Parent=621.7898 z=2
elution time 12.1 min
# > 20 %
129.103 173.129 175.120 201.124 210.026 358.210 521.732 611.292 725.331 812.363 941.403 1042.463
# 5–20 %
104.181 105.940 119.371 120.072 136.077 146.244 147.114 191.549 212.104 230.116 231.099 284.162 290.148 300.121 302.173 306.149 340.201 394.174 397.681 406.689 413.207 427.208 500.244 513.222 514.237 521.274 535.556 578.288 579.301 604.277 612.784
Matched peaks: y1 +R (175.120), y2 +D (290.148), y3 +H (427.208), y4 +S (514.237), y5 +P (611.292), y5 2+ (306.149), y6 +N (725.331), y7 +S (812.363), y7 2+ (406.689), y8 +E (941.403), y9 +T (1042.463), y9 2+ (521.732), b2 +SL (201.124), b3 +T (302.173), y7-H2O 2+ (397.681), y9-NH3 2+ (513.222), b3-H2O (284.162), b4-H2O (413.207), b5-H2O (500.244), a2 (173.129), prec-H2O 2+ (612.784), int(NP) (212.104), int(TE) (231.099)
Proposed peptide: SLTESNPSHDR (99%)
Mods: none
Calculated monoisotopic mass: 1241.5636 Da
Intensity explained: 67%
Bond coverage: 9 of 10
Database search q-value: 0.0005
Organism: Marchantia polymorpha
Cleavage: one end was not made by the enzyme
Residues whose order the peaks leave open: S1-L2

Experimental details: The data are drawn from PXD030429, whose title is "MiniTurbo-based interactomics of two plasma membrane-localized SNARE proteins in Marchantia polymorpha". In terms of species, the sample is from Marchantia polymorpha. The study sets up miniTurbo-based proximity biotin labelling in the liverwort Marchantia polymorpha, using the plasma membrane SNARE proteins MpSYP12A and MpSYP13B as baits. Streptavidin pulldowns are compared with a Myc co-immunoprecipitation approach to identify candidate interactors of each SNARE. Proteins were proteolysed with trypsin. Acquisition: HCD on Q Exactive.